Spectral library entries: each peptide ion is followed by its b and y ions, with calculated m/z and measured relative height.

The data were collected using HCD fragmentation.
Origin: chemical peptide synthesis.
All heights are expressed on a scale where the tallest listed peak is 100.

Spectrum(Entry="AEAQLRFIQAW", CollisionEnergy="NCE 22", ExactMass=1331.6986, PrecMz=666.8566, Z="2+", peak_list=[
    (201.087, 18, "b2"),
    (205.097, 62, "y1"),
    (272.124, 7, "b3"),
    (276.134, 91, "y2"),
    (335.188, 1, "b6(2+)"),
    (400.183, 7, "b4"),
    (404.193, 33, "y3"),
    (408.722, 1, "b7(2+)"),
    (465.264, 6, "b8(2+)"),
    (513.267, 8, "b5"),
    (517.277, 5, "y4"),
    (529.293, 59, "b9(2+)"),
    (531.298, 2, "y8(2+)"),
    (564.812, 93, "b10(2+)"),
    (566.817, 9, "y9(2+)"),
    (631.338, 1, "y10(2+)"),
    (664.345, 5, "y5"),
    (669.368, 14, "b6"),
    (816.436, 13, "b7"),
    (820.446, 17, "y6"),
    (929.520, 71, "b8"),
    (933.531, 14, "y7"),
    (1057.579, 100, "b9"),
    (1061.589, 8, "y8"),
    (1128.616, 75, "b10"),
    (1132.626, 14, "y9")
])

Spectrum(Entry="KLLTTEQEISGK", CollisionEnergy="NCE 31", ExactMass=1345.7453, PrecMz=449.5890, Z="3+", peak_list=[
    (147.113, 47, "y1"),
    (204.134, 36, "y2"),
    (242.186, 9, "b2"),
    (291.166, 100, "y3"),
    (355.270, 21, "b3"),
    (404.250, 59, "y4"),
    (456.318, 23, "b4"),
    (533.293, 59, "y5"),
    (557.366, 29, "b5"),
    (661.352, 40, "y6"),
    (686.408, 19, "b6"),
    (790.394, 12, "y7"),
    (943.509, 8, "b8")
])

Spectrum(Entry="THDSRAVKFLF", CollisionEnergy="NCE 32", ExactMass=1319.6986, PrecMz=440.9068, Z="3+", peak_list=[
    (166.086, 100, "y1"),
    (239.114, 37, "b2"),
    (279.170, 17, "y2"),
    (334.659, 4, "b6(2+)"),
    (354.141, 21, "b3"),
    (384.193, 4, "b7(2+)"),
    (448.241, 18, "b8(2+)"),
    (484.290, 16, "y8(2+)"),
    (521.775, 26, "b9(2+)"),
    (541.803, 12, "y9(2+)"),
    (767.379, 15, "b7"),
    (895.474, 12, "b8")
])